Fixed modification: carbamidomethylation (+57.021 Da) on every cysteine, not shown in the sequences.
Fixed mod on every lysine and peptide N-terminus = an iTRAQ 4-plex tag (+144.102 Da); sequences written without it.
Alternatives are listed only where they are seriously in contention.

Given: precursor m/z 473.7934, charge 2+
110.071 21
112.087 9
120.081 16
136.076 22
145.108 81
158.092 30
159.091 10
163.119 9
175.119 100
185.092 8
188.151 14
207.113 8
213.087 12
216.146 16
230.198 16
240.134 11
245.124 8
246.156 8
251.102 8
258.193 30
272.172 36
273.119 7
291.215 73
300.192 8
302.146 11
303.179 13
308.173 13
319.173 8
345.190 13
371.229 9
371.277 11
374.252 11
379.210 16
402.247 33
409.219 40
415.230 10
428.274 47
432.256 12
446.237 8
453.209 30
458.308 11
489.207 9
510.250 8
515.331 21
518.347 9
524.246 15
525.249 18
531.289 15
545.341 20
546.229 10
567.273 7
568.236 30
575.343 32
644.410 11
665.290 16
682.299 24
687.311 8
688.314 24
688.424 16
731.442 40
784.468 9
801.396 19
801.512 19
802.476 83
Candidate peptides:
* ASVLLGSR (confidence 0.99)
Modifications: only the fixed ones
Error: -0.7 ppm
Matched intensity: 35%
Species: Mus musculus
Measured neutral mass: 945.572 Da
Order not shown by the fragments: G6-S7
Explained peaks: 175.119 is y1+; 319.173 is y3+; 432.256 is y4+; 545.341 is y5+; 644.410 is y6+; 731.442 is y7+; 216.146 is b1+; 303.179 is b2+; 402.247 is b3+; 515.331 is b4+; 158.092 is y1-NH3+; 245.124 is y2-NH3+; 302.146 is y3-NH3+; 415.230 is y4-NH3+; 188.151 is a1+; 374.252 is a3+; 300.192 is SVL internal; 371.229 is LLGS internal; 112.087 is immonium R-NH3; 145.108 is tag ion

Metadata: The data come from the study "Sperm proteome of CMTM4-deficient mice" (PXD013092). Origin (species): Mus musculus. Proteolytic enzyme: trypsin. The instrument in this experiment was Q Exactive.